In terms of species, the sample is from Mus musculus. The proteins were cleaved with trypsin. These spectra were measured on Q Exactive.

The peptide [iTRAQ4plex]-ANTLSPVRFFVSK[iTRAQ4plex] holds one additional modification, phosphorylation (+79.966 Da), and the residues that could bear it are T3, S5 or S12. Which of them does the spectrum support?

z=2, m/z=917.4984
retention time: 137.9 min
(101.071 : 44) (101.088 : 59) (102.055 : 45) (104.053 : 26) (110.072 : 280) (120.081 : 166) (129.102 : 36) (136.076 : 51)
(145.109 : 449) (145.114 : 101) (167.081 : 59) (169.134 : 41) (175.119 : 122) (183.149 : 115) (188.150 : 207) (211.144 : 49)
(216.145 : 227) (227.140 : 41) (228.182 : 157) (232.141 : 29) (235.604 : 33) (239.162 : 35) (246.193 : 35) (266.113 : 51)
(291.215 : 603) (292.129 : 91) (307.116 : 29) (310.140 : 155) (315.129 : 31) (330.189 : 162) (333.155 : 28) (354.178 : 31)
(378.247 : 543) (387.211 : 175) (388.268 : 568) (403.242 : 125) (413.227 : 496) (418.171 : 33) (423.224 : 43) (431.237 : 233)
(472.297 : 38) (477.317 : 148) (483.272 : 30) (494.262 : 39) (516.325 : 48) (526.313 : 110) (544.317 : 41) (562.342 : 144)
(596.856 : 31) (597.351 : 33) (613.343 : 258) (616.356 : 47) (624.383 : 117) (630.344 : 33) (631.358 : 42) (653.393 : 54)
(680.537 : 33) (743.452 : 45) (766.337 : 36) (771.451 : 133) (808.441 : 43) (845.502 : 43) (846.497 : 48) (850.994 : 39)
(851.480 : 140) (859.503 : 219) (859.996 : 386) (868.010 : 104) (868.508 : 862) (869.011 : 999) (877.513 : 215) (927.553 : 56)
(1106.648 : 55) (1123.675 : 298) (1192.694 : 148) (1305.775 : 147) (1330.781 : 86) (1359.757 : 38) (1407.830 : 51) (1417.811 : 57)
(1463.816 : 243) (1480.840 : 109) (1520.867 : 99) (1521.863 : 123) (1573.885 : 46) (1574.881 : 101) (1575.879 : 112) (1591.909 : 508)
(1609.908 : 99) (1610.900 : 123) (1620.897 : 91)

The modification is assigned to S5: [iTRAQ4plex]-ANTLS[Phospho]PVRFFVSK[iTRAQ4plex]. The ion evidence from b3 at 431.237 and b4 at 544.317 matches a modified S5 and not a modification on T3. y2 at 378.247, y3 at 477.317 and y8 at 1123.675 can be matched with the modification on S5, but not with it on S12.

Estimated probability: 99%
Interpreted peaks: 120.081 imm(F); 145.109 intact tag; 188.150 a1; 216.145 b1; 291.215 y1; 330.189 b2; 378.247 y2; 403.242 a3; 413.227 b3-H2O; 431.237 b3; 477.317 y3; 516.325 a4; 526.313 b4-H2O; 544.317 b4; 562.342 y8++; 596.856 y9-H3PO4++; 613.343 b5-H3PO4; 624.383 y4; 653.393 y10-H3PO4++; 771.451 y5; 868.508 precursor-H3PO4++; 869.011 precursor-H3PO4++ isotope; 927.553 y6; 1106.648 y8-NH3; 1123.675 y8; 1192.694 y9-H3PO4; 1305.775 y10-H3PO4; 1520.867 y12-H3PO4; 1521.863 y12-H3PO4 isotope